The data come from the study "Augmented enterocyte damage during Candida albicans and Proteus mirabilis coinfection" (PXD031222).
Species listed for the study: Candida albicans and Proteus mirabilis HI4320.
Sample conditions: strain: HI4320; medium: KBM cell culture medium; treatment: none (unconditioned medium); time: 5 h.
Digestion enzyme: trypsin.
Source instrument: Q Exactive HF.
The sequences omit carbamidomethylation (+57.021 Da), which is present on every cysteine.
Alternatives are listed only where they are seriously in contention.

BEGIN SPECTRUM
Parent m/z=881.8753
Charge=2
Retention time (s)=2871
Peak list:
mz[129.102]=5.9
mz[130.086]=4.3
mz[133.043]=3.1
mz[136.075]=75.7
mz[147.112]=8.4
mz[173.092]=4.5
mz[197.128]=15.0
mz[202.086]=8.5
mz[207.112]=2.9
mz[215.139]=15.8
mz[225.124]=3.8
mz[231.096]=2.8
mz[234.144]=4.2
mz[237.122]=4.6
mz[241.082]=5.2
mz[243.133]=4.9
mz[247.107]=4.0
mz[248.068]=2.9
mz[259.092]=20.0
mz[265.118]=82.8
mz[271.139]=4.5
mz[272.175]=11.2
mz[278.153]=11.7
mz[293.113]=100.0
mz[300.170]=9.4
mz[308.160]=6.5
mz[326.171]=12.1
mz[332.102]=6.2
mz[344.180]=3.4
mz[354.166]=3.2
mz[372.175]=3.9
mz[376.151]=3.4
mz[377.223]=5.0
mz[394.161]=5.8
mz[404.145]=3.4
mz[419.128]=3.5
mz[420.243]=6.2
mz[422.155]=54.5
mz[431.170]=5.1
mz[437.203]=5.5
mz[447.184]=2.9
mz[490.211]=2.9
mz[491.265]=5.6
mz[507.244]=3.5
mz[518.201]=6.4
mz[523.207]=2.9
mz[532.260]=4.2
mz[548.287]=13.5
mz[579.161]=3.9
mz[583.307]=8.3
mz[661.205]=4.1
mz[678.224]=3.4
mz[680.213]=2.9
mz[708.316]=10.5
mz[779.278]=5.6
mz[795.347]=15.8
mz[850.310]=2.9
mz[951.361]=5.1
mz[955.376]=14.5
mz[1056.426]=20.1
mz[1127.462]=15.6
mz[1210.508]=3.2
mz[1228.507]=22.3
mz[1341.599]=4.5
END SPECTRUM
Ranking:
1. YEEITATCSCGNVMK (confidence 99%)
Modified residues: only the fixed ones; Monoisotopic mass: 1761.7372 Da; Share of listed intensity explained: 82%; Backbone bonds with an ion: 13 of 14; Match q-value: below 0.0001; Protein: Large ribosomal subunit protein bL31 (rpmE, B4F176); Residues: 9-23; Protein's organism: Proteus mirabilis; Measured neutral mass: 1761.736 Da; Order taken from the database: Y1-E2
Peak assignments:
129.102 y1-H2O
130.086 y1-NH3
133.043 imm(C(cam))
136.075 imm(Y)
147.112 y1
173.092 internal-TA
197.128 internal-IT-H2O
215.139 internal-IT
225.124 internal-EI-H2O
231.096 internal-EE-CO
241.082 internal-EE-H2O
243.133 internal-EI
248.068 internal-CS
259.092 internal-EE
265.118 a2
271.139 internal-GNV
278.153 y2
293.113 b2
326.171 internal-EIT-H2O
332.102 internal-CGN
344.180 internal-EIT
354.166 internal-EEI-H2O
372.175 internal-EEI
377.223 y3
394.161 a3
404.145 b3-H2O
422.155 b3
431.170 internal-CGNV
491.265 y4
548.287 y5
708.316 y6
795.347 y7
955.376 y8
1056.426 y9
1127.462 y10
1210.508 y11-H2O
1228.507 y11
1341.599 y12